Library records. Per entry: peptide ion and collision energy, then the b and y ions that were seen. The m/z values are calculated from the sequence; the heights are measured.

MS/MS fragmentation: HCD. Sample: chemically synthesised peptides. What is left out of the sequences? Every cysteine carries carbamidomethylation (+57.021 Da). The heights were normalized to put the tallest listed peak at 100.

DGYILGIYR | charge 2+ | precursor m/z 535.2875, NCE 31
173.0557=4% b2
175.1190=5% y1
336.1190=41% b3
338.1823=7% y2
449.2031=12% b4
451.2664=5% y3
508.2878=76% y4
562.2871=2% b5
621.3719=100% y5
734.4559=43% y6
897.5193=5% y7
954.5407=2% y8

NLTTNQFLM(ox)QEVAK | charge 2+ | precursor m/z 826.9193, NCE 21
147.1128=15% y1
218.1499=35% y2
228.1343=48% b2
317.2183=17% y3
329.1819=22% b3
430.2296=5% b4
446.2609=13% y4
544.2725=8% b5
555.2866=1% y9 2+
574.3195=18% y5
612.3081=9% y10 2+
662.8319=11% y11 2+
672.3311=19% b6
713.3558=100% y12 2+
721.3549=35% y6
769.8978=11% y13 2+
819.3995=10% b7
834.4390=40% y7
932.4836=7% b8
981.5074=44% y8
1079.5190=4% b9
1109.5659=21% y9
1207.5776=5% b10
1223.6089=30% y10
1324.6566=37% y11
1336.6201=6% b11
1425.7042=33% y12
1435.6886=10% b12
1506.7257=5% b13

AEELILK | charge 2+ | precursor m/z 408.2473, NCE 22
147.1128=12% y1
201.0870=67% b2
260.1969=20% y2
330.1296=8% b3
372.7287=3% y6 2+
373.2809=10% y3
443.2137=6% b4
486.3650=16% y4
556.2977=4% b5
615.4076=100% y5
744.4502=21% y6

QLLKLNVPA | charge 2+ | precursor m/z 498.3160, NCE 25
187.1077=100% y2
242.1499=4% b2
286.1761=2% y3
355.2340=1% b3
405.2658=1% b7 2+
453.7922=2% b8 2+
641.3981=3% y6
710.4559=3% b6
754.4822=9% y7
809.5244=30% b7
867.5662=1% y8

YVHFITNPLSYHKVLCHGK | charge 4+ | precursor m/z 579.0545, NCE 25
147.1128=10% y1
307.6576=7% y5 2+
381.2027=8% b6 2+
400.1979=8% b3
421.2393=3% y7 2+
438.2242=10% b7 2+
480.2590=48% y12 3+
486.7505=16% b8 2+
489.7687=5% y8 2+
518.2733=7% y13 3+
534.2805=10% b13 3+
547.2664=13% b4
567.3033=5% b14 3+
571.3004=15% y9 2+
614.3079=8% y5
614.8164=95% y10 2+
638.6733=5% y16 3+
668.3402=7% b11 2+
671.3585=20% y11 2+
684.3596=13% y17 3+
713.3763=11% y6
719.8848=100% y12 2+
761.3981=15% b6
776.9063=16% y13 2+
827.4301=5% y14 2+
875.4410=31% b7

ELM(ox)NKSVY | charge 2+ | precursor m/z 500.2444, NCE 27
182.0812=100% y1
243.1339=3% b2
281.1496=4% y2
379.1811=3% y6 2+
390.1693=3% b3
409.7075=2% b7 2+
496.2766=3% y4
610.3195=7% y5
719.3392=8% b6
757.3549=12% y6
818.4077=15% b7

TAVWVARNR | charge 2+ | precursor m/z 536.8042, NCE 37
173.0921=100% b2
175.1190=69% y1
258.6537=1% y4 2+
272.1605=28% b3
289.1619=10% y2
308.1879=5% y5 2+
401.2275=27% y6 2+
445.2630=3% y3
450.7617=38% y7 2+
458.2398=14% b4
486.2803=23% y8 2+
516.3001=18% y4
557.3082=5% b5
615.3685=24% y5
628.3453=5% b6
801.4478=32% y6
898.4894=14% b8
900.5162=11% y7

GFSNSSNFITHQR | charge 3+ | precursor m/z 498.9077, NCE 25
175.1190=1% y1
205.0972=15% b2
271.1457=1% y4 2+
292.1292=4% b3
303.1775=3% y2
401.2219=2% y6 2+
458.2434=1% y7 2+
501.7594=12% y8 2+
541.2841=16% y4
545.2755=23% y9 2+
602.2969=19% y10 2+
645.8129=100% y11 2+
654.3682=8% y5
801.4366=6% y6
915.4796=2% y7
1089.5436=1% y9

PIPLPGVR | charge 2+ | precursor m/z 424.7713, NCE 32
175.1190=6% y1
211.1441=19% b2
214.6344=4% y4 2+
319.7029=4% y6 2+
428.2616=34% y4
541.3456=3% y5
638.3984=100% y6
751.4825=1% y7

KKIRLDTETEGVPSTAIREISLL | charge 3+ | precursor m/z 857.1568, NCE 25
129.1022=7% b2 2+
132.1019=2% y1
245.1860=4% y2
600.3533=37% y11 2+
607.8406=7% b10 2+
636.3513=28% b11 2+
685.8856=100% b12 2+
730.4457=2% y6
734.4119=4% b13 2+
777.9279=2% b14 2+
828.4518=2% b15 2+
857.9647=22% y16 2+
914.5670=2% y8
1102.6466=4% y10
1119.6262=4% b20 2+
1163.1422=4% b21 2+
1199.6995=43% y11
1271.6954=2% b11
1370.7638=11% b12

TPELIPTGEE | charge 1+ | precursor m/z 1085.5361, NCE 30
148.0604=2% y1
199.1077=20% b2
328.1503=35% b3
334.1245=5% y3
435.1722=7% y4
441.2344=87% b4
532.2249=100% y5
554.3184=31% b5
645.3090=8% y6

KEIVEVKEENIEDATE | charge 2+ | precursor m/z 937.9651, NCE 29
148.0604=22% y1
249.1081=83% y2
258.1448=33% b2
320.1452=9% y3
371.2289=52% b3
435.1722=7% y4
470.2973=59% b4
542.7979=5% b9 2+
564.2148=10% y5
599.3399=46% b5
599.8193=15% b10 2+
656.3614=22% b11 2+
698.4083=97% b6
720.8827=33% b12 2+
778.3961=100% b13 2+
813.9147=58% b14 2+
826.5033=18% b7
864.4385=37% b15 2+
955.5459=18% b8
1084.5885=19% b9
1177.5219=25% y10
1198.6313=16% b10
1276.5903=9% y11
1311.7155=23% b11
1405.6329=8% y12
1440.7581=10% b12

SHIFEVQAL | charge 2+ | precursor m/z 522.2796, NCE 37
132.1019=53% y1
203.1390=30% y2
225.0982=82% b2
243.1290=2% b4 2+
307.6503=4% b5 2+
338.1823=76% b3
357.1845=1% b6 2+
485.2507=27% b4
614.2933=100% b5
713.3617=38% b6
841.4203=7% b7
912.4574=2% b8

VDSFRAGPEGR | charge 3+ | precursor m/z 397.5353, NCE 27
175.1190=1% y1
215.1026=6% b2
232.1404=8% y2
371.7014=2% y7 2+
445.2356=5% y8 2+
458.2358=2% y4
488.7516=73% y9 2+
515.2573=3% y5
546.2651=100% y10 2+
586.2944=4% y6